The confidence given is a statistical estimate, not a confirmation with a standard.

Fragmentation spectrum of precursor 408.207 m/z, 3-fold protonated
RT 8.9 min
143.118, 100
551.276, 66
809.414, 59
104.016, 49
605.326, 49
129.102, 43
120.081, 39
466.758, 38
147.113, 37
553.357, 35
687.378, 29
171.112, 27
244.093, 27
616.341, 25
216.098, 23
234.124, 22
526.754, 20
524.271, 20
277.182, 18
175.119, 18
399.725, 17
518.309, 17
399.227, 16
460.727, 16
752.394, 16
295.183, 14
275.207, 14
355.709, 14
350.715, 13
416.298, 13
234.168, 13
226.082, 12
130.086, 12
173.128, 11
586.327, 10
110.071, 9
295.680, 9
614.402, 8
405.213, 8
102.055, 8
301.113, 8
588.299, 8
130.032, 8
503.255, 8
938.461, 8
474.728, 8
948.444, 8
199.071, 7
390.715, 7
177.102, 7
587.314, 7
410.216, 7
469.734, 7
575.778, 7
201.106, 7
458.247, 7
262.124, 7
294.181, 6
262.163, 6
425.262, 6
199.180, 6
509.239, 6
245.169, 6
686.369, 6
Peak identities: {"immonium E": 102.055, "immonium F": 120.081, "y1-H2O": 129.102, "y1-NH3": 130.086, "a2": 143.118, "y1": 147.113, "b2": 171.112, "GGE-H2O internal": 226.082, "GGE internal": 244.093, "y2": 275.207, "NEG internal": 301.113, "y8++": 405.213, "y9-H2O++": 460.727, "y9++": 469.734, "y10++": 526.754, "y6-H2O": 587.314, "y6-NH3": 588.299, "y6": 605.326, "y7": 752.394, "y8": 809.414, "y9": 938.461}
Peptide: AVNEGFSGGEKK (0.99)
Elemental formula: C52H83N15O19; Monoisotopic mass: 1221.5990 Da; Share of listed intensity explained: 45%; Bonds covered: 7 of 11; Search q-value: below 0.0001; Protein match: FeS assembly ATPase SufC (Amuc_0487, B2UNV5); Taxon: Akkermansia muciniphila; Observed mass: 1221.599 Da

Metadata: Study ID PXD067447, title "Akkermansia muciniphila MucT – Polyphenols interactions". The sample derives from Akkermansia muciniphila ATCC BAA-835. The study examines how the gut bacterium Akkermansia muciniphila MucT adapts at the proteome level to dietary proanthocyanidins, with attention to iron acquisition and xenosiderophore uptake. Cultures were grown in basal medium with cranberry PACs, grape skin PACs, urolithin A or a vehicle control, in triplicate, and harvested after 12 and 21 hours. Conditions of this sample: strain: MucT (ATCC BAA-835); material: cells; medium: basal medium; treatment: vehicle control; time: 21 h. enzyme=trypsin. The spectra come from Orbitrap Exploris 480, and fragmentation was by HCD.